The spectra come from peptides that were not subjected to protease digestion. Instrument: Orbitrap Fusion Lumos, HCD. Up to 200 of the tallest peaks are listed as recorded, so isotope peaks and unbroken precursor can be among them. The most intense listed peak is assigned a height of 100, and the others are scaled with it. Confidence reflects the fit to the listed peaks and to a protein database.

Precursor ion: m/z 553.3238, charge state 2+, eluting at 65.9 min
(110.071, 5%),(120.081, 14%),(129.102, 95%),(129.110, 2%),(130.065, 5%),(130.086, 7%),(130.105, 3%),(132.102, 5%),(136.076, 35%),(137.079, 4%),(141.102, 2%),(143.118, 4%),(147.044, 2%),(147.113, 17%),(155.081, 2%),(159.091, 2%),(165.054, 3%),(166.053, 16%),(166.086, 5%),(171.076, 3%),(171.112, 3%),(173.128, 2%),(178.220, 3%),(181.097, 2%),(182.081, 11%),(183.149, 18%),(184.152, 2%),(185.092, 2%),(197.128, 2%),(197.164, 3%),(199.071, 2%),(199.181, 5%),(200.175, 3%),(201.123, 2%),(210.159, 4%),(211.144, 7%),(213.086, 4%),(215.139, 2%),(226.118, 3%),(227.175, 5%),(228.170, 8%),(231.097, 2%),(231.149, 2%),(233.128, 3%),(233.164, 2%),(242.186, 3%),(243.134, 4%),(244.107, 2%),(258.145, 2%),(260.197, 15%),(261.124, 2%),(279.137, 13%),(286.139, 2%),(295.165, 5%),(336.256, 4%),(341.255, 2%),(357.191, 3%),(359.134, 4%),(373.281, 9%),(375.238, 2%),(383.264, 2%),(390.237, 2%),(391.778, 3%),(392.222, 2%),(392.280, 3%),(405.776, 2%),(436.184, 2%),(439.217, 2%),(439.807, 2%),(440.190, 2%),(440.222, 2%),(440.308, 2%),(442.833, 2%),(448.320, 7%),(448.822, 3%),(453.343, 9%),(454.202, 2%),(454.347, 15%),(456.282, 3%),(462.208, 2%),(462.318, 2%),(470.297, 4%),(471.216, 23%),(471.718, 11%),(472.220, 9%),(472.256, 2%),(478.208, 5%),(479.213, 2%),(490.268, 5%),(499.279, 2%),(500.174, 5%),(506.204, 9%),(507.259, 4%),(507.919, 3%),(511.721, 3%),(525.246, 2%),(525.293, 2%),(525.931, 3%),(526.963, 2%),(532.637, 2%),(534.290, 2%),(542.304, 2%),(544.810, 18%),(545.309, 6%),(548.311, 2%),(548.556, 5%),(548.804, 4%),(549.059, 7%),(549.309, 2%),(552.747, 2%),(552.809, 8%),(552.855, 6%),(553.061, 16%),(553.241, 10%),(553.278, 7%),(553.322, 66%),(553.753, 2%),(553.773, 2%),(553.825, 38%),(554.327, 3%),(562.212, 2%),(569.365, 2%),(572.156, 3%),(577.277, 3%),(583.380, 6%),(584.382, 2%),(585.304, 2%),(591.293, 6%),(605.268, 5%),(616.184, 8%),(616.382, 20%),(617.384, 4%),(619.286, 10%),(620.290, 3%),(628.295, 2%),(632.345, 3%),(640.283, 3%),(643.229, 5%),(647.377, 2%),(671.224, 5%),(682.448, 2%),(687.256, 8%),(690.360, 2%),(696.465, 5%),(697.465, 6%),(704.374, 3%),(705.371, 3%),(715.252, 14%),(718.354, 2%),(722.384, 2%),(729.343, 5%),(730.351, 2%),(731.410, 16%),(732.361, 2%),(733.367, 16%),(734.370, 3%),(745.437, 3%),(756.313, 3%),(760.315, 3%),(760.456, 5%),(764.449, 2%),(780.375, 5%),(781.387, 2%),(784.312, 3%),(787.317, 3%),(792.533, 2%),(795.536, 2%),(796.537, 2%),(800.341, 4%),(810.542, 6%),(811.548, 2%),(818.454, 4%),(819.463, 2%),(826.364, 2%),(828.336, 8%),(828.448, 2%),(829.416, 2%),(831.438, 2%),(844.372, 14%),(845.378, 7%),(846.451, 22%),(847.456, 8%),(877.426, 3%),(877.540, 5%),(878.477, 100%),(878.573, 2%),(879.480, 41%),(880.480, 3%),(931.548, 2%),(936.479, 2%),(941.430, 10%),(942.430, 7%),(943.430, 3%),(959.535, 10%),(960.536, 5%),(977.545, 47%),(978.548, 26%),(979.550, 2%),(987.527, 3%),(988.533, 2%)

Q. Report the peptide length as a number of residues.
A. The peptide has 9 residues.

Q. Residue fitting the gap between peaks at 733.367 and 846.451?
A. A residue mass of 113.084, that of leucine or isoleucine (L/I), matches the observed gap of 113.084.

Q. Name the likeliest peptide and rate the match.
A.
- KVFDGWILK	very high, 99%

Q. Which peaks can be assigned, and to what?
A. y7 = 878.477, y1-H2O = 129.102, precursor(2+) = 553.322, y8 = 977.545, y7 13C = 879.480, precursor(2+) 13C = 553.825, y8 13C = 978.548, b7 = 846.451, y5 = 616.382, precursor-NH3(2+) = 544.810, y1 = 147.113, b6 = 733.367, y6 = 731.410, y2 = 260.197, Imm-F = 120.081, b8 = 959.535, internal FDGW = 506.204, internal DGWI = 472.220, y3 = 373.281, b7 13C = 847.456, b2 = 228.170, b2-NH3 = 211.144, y1-NH3 = 130.086, precursor-NH3(2+) 13C = 545.309, b4 = 490.268, b8 13C = 960.536, a7 = 818.454, internal DGW = 359.134, b2-H2O = 210.159, y5 13C = 617.384, y2-H2O = 242.186, internal GWI = 357.191, y7 13C2 = 880.480, a2 = 200.175, b6 13C = 734.370, precursor(2+) 13C2 = 554.327, a6 = 705.371, b3 = 375.238, Imm-W = 159.091, a7 13C = 819.463, b4-H2O = 472.256, y8 13C2 = 979.550, b7-H2O = 828.448
Further peaks fit a co-eluting peptide: KVLDKLLLY/2 at m/z 552.86, with y1 = 182.081, y2 = 295.165, b3 = 341.255, b4 = 456.282, b6 = 697.465, b7 = 810.542, y7 = 877.540